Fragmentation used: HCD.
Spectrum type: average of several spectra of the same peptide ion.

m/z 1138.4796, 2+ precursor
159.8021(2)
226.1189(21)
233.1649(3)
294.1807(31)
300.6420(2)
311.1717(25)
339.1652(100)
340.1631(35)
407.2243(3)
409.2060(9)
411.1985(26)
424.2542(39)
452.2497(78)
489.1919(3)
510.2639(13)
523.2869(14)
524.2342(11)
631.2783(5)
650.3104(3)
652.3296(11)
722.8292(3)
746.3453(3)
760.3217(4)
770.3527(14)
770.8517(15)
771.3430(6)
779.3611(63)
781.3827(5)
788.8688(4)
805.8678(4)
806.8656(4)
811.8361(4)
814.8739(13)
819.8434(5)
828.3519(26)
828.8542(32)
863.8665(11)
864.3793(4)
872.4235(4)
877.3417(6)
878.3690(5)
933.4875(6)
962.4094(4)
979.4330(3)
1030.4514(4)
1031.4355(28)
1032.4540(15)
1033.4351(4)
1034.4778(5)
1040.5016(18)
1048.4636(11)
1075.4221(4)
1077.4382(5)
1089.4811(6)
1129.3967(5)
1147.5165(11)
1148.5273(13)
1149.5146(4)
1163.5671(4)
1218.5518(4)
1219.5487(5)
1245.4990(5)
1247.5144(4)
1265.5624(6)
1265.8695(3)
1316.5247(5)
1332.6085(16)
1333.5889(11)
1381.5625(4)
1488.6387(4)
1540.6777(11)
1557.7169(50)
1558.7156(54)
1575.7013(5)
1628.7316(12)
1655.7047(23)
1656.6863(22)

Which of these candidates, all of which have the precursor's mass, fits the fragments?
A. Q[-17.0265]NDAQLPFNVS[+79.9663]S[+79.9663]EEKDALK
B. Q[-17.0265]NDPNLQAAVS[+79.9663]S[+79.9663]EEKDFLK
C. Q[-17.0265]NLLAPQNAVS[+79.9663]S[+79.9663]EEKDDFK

C - Q[-17.0265]NLLAPQNAVS[+79.9663]S[+79.9663]EEKDDFK. b and y ions with a match: 0 for A, 2 for B and 10 for C.

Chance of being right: 99%
Fragment annotation:
ion	m/z
y2	294.1807
a3	311.1717
b3	339.1652
internal-PQN	340.1631
y3	409.2060
internal-APQN	411.1985
a4	424.2542
b4	452.2497
internal-PQNAV	510.2639
b5	523.2869
y4	524.2342
y5	652.3296
y6	781.3827
y14-H3PO4^2	828.3519
y14-H3PO4^2 M+1	828.8542
y15-H3PO4^2	863.8665
y15-H3PO4^2 M+1	864.3793
y14^2	877.3417
b9	933.4875
y8-H3PO4	979.4330
prec-H3PO4^2	1089.4811
y10-H3PO4	1245.4990
y11-H3PO4	1316.5247
y14-H3PO4	1655.7047
y14-H3PO4 M+1	1656.6863